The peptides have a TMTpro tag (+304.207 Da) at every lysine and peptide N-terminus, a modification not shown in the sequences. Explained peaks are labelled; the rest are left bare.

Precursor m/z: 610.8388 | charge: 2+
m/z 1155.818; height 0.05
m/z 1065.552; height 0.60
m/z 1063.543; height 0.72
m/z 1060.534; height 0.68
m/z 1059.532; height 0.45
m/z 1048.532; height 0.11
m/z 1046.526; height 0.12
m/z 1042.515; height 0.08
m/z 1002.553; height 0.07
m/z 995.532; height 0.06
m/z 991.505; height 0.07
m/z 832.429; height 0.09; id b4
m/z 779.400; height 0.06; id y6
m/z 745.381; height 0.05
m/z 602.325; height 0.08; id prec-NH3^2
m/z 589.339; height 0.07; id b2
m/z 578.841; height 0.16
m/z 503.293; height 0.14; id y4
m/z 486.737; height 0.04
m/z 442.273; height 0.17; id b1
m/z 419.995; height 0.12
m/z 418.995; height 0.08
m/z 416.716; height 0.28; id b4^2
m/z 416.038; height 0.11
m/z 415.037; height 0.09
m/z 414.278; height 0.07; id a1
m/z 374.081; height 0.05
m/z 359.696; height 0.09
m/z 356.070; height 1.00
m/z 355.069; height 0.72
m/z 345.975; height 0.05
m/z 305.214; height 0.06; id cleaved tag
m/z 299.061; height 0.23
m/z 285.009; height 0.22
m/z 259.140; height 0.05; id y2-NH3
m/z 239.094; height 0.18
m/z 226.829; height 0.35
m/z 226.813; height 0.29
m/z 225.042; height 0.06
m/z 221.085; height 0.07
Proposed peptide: HFENLTR
Probability correct: 0.90
PTMs: only the fixed ones
Mass error: -0.3 ppm
Intensity explained: 13%
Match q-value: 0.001
From protein: tRNA modification GTPase MnmE (mnmE, Q6MGL5)

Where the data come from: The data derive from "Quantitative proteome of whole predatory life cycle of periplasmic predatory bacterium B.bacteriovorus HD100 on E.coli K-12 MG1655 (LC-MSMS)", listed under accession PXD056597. Biological source: Bdellovibrio bacteriovorus HD100. The sample: strain: HD100 and K-12 MG1655; material: cell pellet; genotype: wild type; medium: Ca/HEPES buffer. The digesting enzyme was trypsin. MS instrument: Orbitrap Fusion Lumos.